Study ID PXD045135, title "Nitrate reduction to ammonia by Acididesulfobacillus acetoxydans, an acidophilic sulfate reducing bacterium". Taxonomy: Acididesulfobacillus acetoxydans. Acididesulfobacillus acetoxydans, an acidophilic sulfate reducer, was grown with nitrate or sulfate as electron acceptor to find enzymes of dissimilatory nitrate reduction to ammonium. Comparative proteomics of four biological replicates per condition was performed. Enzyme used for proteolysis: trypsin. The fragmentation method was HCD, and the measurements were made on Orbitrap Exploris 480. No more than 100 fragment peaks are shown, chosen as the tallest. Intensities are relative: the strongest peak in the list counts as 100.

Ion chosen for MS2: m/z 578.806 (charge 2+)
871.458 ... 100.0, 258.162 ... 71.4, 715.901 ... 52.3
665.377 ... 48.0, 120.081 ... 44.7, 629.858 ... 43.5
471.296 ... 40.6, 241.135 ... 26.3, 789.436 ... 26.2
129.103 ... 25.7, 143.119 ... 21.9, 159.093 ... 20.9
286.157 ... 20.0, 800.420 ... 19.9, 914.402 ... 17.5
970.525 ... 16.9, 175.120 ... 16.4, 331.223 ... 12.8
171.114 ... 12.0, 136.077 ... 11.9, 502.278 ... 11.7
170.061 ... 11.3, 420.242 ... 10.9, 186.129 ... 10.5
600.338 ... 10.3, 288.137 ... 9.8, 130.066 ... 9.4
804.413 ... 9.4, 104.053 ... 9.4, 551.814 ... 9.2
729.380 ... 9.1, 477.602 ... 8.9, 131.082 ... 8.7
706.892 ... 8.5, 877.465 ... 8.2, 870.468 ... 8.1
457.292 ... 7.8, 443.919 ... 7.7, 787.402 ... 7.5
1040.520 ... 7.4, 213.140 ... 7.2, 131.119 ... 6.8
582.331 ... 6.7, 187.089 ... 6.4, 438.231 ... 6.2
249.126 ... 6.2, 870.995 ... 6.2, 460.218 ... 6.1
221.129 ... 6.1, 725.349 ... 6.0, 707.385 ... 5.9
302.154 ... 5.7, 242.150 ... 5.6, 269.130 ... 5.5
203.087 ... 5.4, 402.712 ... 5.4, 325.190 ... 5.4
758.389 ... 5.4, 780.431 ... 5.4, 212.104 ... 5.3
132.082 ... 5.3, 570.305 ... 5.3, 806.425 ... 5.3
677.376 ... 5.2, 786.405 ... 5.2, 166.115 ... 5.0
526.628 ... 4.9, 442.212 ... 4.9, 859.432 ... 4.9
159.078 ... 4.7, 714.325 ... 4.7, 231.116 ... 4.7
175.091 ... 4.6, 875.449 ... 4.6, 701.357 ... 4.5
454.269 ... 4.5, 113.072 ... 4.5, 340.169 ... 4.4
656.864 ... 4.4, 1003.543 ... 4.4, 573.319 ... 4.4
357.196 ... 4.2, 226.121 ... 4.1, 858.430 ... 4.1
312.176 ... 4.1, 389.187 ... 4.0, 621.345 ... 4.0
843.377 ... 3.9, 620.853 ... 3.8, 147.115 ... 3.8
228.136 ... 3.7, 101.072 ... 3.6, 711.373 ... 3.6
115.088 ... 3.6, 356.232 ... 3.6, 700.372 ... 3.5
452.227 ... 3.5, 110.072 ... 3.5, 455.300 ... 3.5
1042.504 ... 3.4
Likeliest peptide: WVAAEEPNLK
Probability correct: 0.99
PTMs: none | Chemical formula: C53H81N13O16 | Intensity explained: 33%
Explained peaks: 871.46 = y8; 258.16 = a2; 471.30 = y4; 129.10 = y1-H2O; 159.09 = W immonium; 286.16 = b2; 800.42 = y7; 970.53 = y9; 600.34 = y5; 729.38 = y6; 582.33 = y5-H2O; 242.15 = internal-VAA; 325.19 = internal-PNL; 454.27 = y4-NH3; 357.20 = b3; 147.12 = y1; 711.37 = y6-H2O; 356.23 = y3-H2O
Likely also present: AVMAAQGSVLTNKYAEGYPGKR (4+), giving 171.11 = b2; 175.12 = y1; 302.15 = b3; 457.29 = y4; 677.38 = y6; 806.43 = y7; 1040.52 = y9